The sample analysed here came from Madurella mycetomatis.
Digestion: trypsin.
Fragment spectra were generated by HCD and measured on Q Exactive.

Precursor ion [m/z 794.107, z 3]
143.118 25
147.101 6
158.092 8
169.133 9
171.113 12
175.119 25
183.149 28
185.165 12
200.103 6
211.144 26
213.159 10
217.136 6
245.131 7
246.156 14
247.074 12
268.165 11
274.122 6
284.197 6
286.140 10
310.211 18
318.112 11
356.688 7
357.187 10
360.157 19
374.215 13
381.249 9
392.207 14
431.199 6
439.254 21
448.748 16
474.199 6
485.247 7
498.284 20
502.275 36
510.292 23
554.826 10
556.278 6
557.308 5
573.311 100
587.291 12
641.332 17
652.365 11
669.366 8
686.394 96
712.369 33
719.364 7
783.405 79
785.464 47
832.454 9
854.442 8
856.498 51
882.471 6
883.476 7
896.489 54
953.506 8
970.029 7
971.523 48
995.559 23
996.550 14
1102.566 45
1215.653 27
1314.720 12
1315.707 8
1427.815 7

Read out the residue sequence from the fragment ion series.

Precursor neutral mass is 2379.299 Da (m/z 794.107, charge state 3+).

The y ions, taken from the C-terminus, build up from water plus a proton (19.018):
y1 175.119: +156.101 = R
y2 246.156: +71.037 = A
y3 374.215: +128.059 = Q
y4 502.275: +128.060 = Q
y5 573.311: +71.036 = A
y6 686.394: +113.083 = L/I
y7 785.464: +99.070 = V
y8 856.498: +71.034 = A
y9 971.523: +115.025 = D
y10 1102.566: +131.043 = M
y11 1215.653: +113.087 = L/I
y12 1314.720: +99.067 = V
y13 1427.815: +113.095 = L/I
Delta mass, final y ion to intact peptide (MH+): 952.49 = a gap, left open

Starting from a proton (1.007), the b series reads from the N-terminus:
b2 171.113: +170.106 = a gap that fits A + V, or G + L/I (order open)
b3 268.165: +97.052 = P
b4 381.249: +113.084 = L/I
b ion 882.471: +501.222 = a gap, left open
b ion 953.506: +71.035 = A

These steps get as far as {170.106}PL{501.222}ALVLMDAVLAQQAR, leaving the gaps open. I and L are not distinguished.

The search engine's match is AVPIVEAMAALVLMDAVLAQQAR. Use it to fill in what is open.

- AV: calculated 170.106, observed 170.106
- VEAMA: calculated 501.226, observed 501.222
The whole peptide comes to 2379.302 Da, against 2379.299 measured.

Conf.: 98%
What each peak is: a2+ 143.118, y1-NH3+ 158.092, b2+ 171.113, y1+ 175.119, internal-PI-CO 183.149, internal-IV-CO 185.165, internal-AQ 200.103, internal-PI 211.144, internal-IV 213.159, internal-LM-CO 217.136, internal-LM 245.131, y2+ 246.156, internal-MD 247.074, b3+ 268.165, internal-AMA 274.122, internal-ALV 284.197, internal-DAV 286.140, internal-VPI 310.211, internal-MDA 318.112, y3-NH3+ 357.187, internal-LMD 360.157, y3+ 374.215, b4+ 381.249, internal-VEAM 431.199, internal-PIVE 439.254, y4-NH3+ 485.247, y4+ 502.275, internal-PIVEA 510.292, y5-NH3+ 556.278, y5+ 573.311, internal-PIVEAM 641.332, y6-NH3+ 669.366, y6+ 686.394, y7+ 785.464, y8+ 856.498, b9+ 882.471, b9+ 13C 883.476, b10+ 953.506, y9+ 971.523, y10+ 1102.566, y11+ 1215.653, y12+ 1314.720, y13+ 1427.815